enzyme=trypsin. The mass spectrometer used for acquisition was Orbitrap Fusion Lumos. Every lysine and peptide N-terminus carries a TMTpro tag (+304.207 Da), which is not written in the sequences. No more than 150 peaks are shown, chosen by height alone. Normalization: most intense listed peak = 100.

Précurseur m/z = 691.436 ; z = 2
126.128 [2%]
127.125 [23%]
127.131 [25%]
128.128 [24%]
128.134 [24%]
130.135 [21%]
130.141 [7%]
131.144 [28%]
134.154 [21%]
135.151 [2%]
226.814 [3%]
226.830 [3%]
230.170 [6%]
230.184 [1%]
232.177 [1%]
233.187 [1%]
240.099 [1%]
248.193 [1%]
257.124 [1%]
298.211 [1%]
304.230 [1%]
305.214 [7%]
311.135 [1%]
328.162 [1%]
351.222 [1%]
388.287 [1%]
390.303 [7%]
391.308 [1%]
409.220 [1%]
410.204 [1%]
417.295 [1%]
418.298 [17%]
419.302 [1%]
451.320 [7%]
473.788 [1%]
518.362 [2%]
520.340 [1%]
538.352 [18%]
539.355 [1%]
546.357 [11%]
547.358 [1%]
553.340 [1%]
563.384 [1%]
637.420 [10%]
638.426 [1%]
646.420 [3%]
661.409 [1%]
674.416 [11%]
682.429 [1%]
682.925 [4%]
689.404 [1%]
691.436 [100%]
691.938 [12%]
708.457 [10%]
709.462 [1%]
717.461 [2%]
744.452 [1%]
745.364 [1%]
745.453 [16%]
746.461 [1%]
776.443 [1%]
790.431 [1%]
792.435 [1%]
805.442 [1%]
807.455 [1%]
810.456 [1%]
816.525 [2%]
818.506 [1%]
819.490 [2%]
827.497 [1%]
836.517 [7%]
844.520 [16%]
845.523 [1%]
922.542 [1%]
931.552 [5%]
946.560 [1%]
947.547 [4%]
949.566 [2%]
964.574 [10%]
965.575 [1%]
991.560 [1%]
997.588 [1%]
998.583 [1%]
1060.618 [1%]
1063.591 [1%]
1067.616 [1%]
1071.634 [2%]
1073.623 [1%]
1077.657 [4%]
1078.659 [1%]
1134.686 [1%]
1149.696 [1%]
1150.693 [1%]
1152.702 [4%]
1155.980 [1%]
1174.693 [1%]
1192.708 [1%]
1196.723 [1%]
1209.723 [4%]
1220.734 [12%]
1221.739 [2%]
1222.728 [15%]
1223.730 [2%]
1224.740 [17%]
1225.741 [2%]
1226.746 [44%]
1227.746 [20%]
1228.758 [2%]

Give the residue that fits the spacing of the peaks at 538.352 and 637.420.
The spacing of 99.068 matches valine (V), whose residue mass is 99.068.

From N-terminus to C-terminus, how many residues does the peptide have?
7 amino acid residues.

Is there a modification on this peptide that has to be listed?
No, there is none to report.

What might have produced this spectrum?
LQQAVSK (very high, 99%)

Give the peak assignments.
691.436  prec^2
131.144  reporter
127.131  reporter
128.134  reporter
128.128  reporter
127.125  reporter
130.135  reporter
134.154  reporter
538.352  y2
418.298  b1
844.520  b5
745.453  b4
691.938  prec^2 13C
674.416  b3
546.357  b2
708.457  y4
964.574  y6
637.420  y3
130.141  reporter
836.517  y5
305.214  tag ion
451.320  y1
390.303  a1
931.552  b6
682.925  prec-NH3^2
947.547  y6-NH3
646.420  a3
819.490  y5-NH3
135.151  reporter
126.128  reporter
717.461  a4
816.525  a5
518.362  a2
328.162  internal QQA
539.355  y2 13C
965.575  y6 13C
682.429  prec-H2O^2
845.523  b5 13C
946.560  y6-H2O
419.302  b1 13C
746.461  b4 13C
818.506  y5-H2O
257.124  internal QQ
638.426  y3 13C
709.462  y4 13C
827.497  b5-NH3
391.308  a1 13C
547.358  b2 13C
473.788  y6-H2O^2
520.340  y2-H2O

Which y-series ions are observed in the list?
y1, y2, y3, y4, y5 and y6.

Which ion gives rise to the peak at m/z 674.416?
Identity of m/z 674.416: b3 - the first 3 residues (LQQ), charge 1+.

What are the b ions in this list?
b1, b2, b3, b4, b5 and b6.